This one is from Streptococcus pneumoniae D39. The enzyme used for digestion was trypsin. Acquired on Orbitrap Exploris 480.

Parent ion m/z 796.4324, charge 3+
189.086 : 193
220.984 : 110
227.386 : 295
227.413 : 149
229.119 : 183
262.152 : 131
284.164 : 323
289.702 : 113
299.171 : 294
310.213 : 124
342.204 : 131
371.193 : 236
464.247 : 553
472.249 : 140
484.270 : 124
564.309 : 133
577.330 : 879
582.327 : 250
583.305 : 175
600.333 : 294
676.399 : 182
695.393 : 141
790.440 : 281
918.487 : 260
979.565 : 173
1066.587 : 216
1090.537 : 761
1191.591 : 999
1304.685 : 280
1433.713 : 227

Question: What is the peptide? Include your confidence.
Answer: STLINAIIQEITGDQNVITTSR 99%

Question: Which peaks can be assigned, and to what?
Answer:
y2	262.152
y4	464.247
y5	577.330
y6	676.399
y7	790.440
y8	918.487
y10	1090.537
y11	1191.591
y12	1304.685
y13	1433.713
b2	189.086
b6	600.333
b3-H2O	284.164
b6-H2O	582.327
b6-NH3	583.305
b10-NH3	1066.587
internal INA	299.171
internal IQE	371.193

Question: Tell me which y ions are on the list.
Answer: y2, y4, y5, y6, y7, y8, y10, y11, y12 and y13.

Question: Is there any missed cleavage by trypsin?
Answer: It has none.

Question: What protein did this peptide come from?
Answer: GTP-binding protein (SPD_1559, A0A0H2ZN17), residues 177 to 198.